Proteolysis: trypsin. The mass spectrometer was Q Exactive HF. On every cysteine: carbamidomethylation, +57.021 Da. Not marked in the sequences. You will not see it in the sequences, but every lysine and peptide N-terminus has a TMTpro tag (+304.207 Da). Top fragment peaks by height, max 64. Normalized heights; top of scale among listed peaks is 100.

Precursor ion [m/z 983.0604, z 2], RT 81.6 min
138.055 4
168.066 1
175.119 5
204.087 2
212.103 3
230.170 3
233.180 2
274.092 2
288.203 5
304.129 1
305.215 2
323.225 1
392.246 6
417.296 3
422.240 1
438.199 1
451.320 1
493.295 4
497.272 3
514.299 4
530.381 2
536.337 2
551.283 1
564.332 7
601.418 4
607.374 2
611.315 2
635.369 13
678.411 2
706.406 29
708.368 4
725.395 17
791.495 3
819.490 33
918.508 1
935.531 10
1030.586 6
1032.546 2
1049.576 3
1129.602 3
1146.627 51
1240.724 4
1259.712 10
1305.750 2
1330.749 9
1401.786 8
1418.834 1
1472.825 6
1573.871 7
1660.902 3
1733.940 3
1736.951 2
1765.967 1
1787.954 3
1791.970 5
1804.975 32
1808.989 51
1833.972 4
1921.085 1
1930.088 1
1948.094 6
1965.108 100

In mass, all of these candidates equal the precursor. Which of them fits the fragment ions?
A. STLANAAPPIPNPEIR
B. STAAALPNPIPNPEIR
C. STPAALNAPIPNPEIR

B, which is STAAALPNPIPNPEIR.

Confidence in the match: secure
Explained peaks: [(175.119, "y1"), (212.103, "int(PN)"), (288.203, "y2"), (305.215, "whole tag"), (392.246, "b1"), (422.240, "int(LPNP)"), (438.199, "int(PNPE)"), (493.295, "b2"), (497.272, "y4-NH3"), (514.299, "y4"), (536.337, "a3"), (551.283, "int(PNPEI)"), (564.332, "b3"), (607.374, "a4"), (611.315, "y5-NH3"), (635.369, "b4"), (678.411, "a5"), (706.406, "b5"), (708.368, "y6-NH3"), (725.395, "y6"), (791.495, "a6"), (819.490, "b6"), (918.508, "y8-NH3"), (935.531, "y8"), (1030.586, "b8"), (1032.546, "y9-NH3"), (1049.576, "y9"), (1129.602, "y10-NH3"), (1146.627, "y10"), (1240.724, "b10"), (1259.712, "y11"), (1330.749, "y12"), (1401.786, "y13"), (1472.825, "y14"), (1573.871, "y15"), (1660.902, "b14-NH3"), (1965.108, "precursor")]